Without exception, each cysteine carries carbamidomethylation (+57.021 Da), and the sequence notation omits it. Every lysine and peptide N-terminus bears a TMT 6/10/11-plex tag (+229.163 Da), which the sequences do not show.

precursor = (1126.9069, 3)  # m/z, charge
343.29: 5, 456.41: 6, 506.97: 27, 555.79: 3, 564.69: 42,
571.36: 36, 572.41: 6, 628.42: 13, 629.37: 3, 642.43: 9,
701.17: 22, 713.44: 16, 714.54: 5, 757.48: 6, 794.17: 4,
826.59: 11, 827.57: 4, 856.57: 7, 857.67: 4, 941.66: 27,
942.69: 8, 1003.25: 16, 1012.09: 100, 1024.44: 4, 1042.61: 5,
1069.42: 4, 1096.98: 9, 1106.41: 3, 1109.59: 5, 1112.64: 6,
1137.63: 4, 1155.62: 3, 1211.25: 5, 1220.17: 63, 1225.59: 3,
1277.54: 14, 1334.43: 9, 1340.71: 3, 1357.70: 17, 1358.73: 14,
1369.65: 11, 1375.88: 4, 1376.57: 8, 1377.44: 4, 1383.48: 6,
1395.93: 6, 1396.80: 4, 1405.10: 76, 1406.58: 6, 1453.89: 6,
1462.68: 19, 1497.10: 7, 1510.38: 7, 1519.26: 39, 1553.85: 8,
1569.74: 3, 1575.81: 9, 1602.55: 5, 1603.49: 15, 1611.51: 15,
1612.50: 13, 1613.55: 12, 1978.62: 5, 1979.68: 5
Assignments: b1 at 343.29, b2 at 456.41, y8++ at 506.97, y9++ at 564.69, b3 at 571.36, b3 13C at 572.41, y5 at 628.42, y5 13C at 629.37, b4 at 642.43, y12++ at 701.17, b5 at 713.44, b5 13C at 714.54, y6 at 757.48, y14++ at 794.17, b6 at 826.59, b6 13C at 827.57, y7 at 856.57, y7 13C at 857.67, b7 at 941.66, b7 13C at 942.69, b8 at 1042.61, y9-H2O at 1109.59, y19++ at 1112.64, b9-H2O at 1137.63, b9 at 1155.62, y22++ at 1277.54, b11 at 1357.70, b11 13C at 1358.73, y24++ at 1369.65, y25++ at 1405.10, y26++ at 1462.68, y14-NH3 at 1569.74
Interpretation: IIDAAIDTISDCFQGEGTDDRVELQIVR
Conf.: firm
Formula: C141[13C]4H237N38[15N]O51S; Precursor error: +0.4 ppm; Explained intensity: 52%; Bond coverage: 17 of 27; Neutral mass: 3377.699 Da; Order not fixed by the main ion series: S10-D11, C12-Q14, G15-E16, G17-D19, L24-R28

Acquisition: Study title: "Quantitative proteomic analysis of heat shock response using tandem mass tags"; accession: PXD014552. In terms of species, the sample is from Saccharomyces cerevisiae. Conditions of this sample: run type: fraction series; method: TMT 2-plex, multinotch SPS-MS3, Orbitrap Fusion; fraction: super-fraction 3. MS2 resolution: low (0.5 m/z tolerance).